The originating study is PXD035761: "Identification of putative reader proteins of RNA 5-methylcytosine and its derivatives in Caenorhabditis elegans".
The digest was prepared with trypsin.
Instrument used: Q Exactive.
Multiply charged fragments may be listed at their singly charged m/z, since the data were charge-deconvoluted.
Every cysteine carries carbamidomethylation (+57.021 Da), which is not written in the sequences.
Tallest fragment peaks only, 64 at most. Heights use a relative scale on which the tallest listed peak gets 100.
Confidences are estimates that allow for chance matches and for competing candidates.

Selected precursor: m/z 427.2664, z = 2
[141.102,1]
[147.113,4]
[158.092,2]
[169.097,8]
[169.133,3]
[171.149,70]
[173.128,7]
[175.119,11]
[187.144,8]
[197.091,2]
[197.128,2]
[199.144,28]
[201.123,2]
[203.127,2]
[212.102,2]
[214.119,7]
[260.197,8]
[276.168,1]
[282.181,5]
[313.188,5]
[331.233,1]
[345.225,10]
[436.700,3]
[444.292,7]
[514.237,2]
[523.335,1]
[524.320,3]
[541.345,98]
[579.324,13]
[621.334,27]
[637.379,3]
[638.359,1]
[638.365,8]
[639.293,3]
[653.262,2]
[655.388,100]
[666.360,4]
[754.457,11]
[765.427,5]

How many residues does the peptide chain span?
It has 8 residues.

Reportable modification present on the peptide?
No modification to report.

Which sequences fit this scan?
- VVNPVGIR (99%)

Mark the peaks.
158.092,y1-NH3
169.133,int PV-CO
171.149,a2
175.119,y1
197.128,int PV
199.144,b2
212.102,int NP
214.119,int VN
313.188,b3
345.225,y3
444.292,y4
524.320,y5-NH3
541.345,y5
638.365,y6-NH3
655.388,y6
754.457,y7

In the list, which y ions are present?
y1, y3, y4, y5, y6 and y7.